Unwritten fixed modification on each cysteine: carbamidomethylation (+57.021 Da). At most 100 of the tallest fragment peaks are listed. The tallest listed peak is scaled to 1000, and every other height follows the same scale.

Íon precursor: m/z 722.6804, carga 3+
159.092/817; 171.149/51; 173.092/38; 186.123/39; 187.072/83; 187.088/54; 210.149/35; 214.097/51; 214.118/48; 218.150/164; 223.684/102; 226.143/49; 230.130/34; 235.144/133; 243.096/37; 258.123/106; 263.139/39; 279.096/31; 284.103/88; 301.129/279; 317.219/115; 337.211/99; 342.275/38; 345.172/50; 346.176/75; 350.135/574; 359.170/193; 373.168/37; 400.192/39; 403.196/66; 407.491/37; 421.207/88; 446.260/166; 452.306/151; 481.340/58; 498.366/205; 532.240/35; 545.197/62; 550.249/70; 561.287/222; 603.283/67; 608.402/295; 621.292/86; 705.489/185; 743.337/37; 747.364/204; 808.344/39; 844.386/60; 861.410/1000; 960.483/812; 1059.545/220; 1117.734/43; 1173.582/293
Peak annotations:
m/z 218.150: y2 +AK
m/z 317.219: y3 +V
m/z 446.260: y4 +E
m/z 561.287: y5 +D
m/z 747.364: y6 +W
m/z 861.410: y7 +N
m/z 960.483: y8 +V
m/z 1059.545: y9 +V
m/z 1173.582: y10 +N
m/z 187.072: b2 +AD
m/z 350.135: b3 +Y
m/z 550.249: b5 +VT
m/z 621.292: b6 +A
m/z 844.386: y7-NH3
m/z 532.240: b5-H2O
m/z 603.283: b6-H2O
m/z 173.092: internal TA
m/z 186.123: internal NV-CO
m/z 214.118: internal NV
m/z 230.130: internal AW-CO
m/z 235.144: internal YV-CO
m/z 258.123: internal AW
m/z 263.139: internal YV
m/z 279.096: internal DY
m/z 301.129: internal WN
m/z 345.172: internal WW-CO
m/z 359.170: internal TAW
m/z 373.168: internal WW
m/z 545.197: internal NWDE
m/z 159.092: Imm-W
Sequence: ADYVTAWWNVVNWDEVAK
ID confidence: secure
Elemental formula: C102H140N24O29
Calculated mass: 2165.0218 Da
Precursor mass error: -1.1 ppm
Bonds covered: 13 of 17
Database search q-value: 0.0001
Protein: Superoxide dismutase (sodA, A0A060HP82)
Position in protein: 194-211
Taxon: Nitrososphaera viennensis
Neutral mass: 2165.019 Da

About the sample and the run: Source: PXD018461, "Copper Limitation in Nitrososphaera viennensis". The sample originates from Nitrososphaera viennensis EN76. Experimental condition: strain: EN76; material: cells; treatment: copper limitation (TETA chelator); time: 13 days; extract: TRIzol protein extract. Enzymatic digestion was performed using trypsin. The spectra were recorded on Q Exactive Plus. Charge deconvolution was applied to those fragments whose charge was readable.